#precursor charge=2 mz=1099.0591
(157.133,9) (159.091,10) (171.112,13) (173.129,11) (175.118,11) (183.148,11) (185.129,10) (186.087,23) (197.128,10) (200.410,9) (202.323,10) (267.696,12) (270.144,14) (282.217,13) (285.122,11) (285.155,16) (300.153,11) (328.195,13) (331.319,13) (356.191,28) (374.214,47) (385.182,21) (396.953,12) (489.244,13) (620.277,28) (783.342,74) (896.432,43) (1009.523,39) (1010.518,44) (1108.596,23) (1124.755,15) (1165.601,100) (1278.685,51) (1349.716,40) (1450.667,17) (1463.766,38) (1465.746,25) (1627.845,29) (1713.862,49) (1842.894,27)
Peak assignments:
175.118: y1
374.214: y3
489.244: y4
620.277: y5
783.342: y6
896.432: y7
1009.523: y8
1165.601: y10
1278.685: y11
1349.716: y12
1463.766: y13
1713.862: y15
171.112: b2
285.155: b3
356.191: b4
328.195: a4
157.133: internal AL-CO
185.129: internal AL
186.087: internal AN
385.182: internal ANAQ
1010.518: y8 M+1
Candidates, best first: {"VANAQSYNALGVLIYMDQAR": "99%"}
Modified residues: none
Formula: C96H153N27O30S
Precursor mass error: +1.8 ppm
Share of listed intensity explained: 72%
Backbone bonds with an ion: 15 of 19
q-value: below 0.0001

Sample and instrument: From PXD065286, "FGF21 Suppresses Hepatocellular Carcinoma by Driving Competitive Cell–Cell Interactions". The sample was sourced from Canis lupus familiaris. Experimental condition: strain: MDCK; material: cells; genotype: FLAG-tagged ASK1 stable expression with tetracycline-inducible Scrib shRNA; extract: biotin switch, anti-FLAG immunoprecipitation of ASK1, trypsin digest. The protease here was trypsin. Measured on Q Exactive.